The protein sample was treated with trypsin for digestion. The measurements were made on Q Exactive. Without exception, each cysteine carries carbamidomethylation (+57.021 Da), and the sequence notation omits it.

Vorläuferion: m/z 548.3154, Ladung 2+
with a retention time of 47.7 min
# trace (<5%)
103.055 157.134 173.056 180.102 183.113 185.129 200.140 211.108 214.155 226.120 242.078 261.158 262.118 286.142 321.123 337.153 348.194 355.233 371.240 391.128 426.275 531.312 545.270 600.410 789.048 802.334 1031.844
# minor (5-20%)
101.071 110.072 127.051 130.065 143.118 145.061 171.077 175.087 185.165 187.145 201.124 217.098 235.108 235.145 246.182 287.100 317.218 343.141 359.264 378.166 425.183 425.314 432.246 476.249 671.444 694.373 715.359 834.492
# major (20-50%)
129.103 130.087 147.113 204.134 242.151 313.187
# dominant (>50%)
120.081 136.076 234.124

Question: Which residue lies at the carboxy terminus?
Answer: That is lysine (K).

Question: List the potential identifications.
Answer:
1. NFYAIQIVK [99%]

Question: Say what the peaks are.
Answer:
ion	m/z
y1	147.113
y2	246.182
y3	359.264
y5	600.410
y6	671.444
b2	262.118
b3	425.183
y1-H2O	129.103
y1-NH3	130.087
a2	234.124
int. AI-CO	157.134
int. AI	185.129
int. IQ-CO	214.155
int. YA	235.108
int. IQ	242.151
int. AIQ	313.187
int. YAI	348.194
int. IQI	355.233
int. YAIQ	476.249
immonium Q	101.071
immonium F	120.081
immonium Y	136.076

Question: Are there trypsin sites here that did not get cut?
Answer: No missed cleavages.

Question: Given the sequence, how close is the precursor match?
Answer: A theoretical m/z of 548.3135 puts the error at +3.5 ppm.